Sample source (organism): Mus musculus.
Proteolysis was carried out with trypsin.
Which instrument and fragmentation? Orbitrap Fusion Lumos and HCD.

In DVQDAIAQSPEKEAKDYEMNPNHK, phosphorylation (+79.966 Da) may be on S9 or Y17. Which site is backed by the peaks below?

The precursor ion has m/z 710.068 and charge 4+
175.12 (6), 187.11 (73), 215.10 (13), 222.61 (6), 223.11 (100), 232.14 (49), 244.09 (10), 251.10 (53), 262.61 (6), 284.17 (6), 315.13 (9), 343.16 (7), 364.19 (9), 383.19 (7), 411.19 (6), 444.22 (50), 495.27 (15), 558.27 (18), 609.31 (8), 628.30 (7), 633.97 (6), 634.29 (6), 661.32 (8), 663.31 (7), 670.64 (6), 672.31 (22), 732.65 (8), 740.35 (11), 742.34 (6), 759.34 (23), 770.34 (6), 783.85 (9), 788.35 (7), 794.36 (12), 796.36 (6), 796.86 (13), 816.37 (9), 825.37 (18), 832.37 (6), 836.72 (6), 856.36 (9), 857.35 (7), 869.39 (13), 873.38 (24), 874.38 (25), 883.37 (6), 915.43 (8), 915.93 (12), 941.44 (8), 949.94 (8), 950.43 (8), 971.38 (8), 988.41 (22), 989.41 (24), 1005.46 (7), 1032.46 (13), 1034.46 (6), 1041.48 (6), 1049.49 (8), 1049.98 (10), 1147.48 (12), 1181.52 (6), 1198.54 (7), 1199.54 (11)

S9 is the modified position, so the peptide reads DVQDAIAQS(+79.97)PEKEAKDYEMNPNHK. Modification at S9 explains y15++ at 915.43, y8+ at 1032.46 and y9+ at 1147.48; modification at Y17 does not.

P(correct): 99%
Peak assignments: a2+ = 187.11, b2+ = 215.10, y2+ = 284.17, internal QDA = 315.13, b3+ = 343.16, y4+ = 495.27, y5+ = 609.31, y18+++ = 732.65, y6+ = 740.35, y19+++ = 770.34, y21+++ = 832.37, y7+ = 869.39, y15++ = 915.43, y15++ iso1 = 915.93, y16-H3PO4++ = 949.94, y8+ = 1032.46, y18-H3PO4++ = 1049.49, y9+ = 1147.48, y20-H2O++ = 1181.52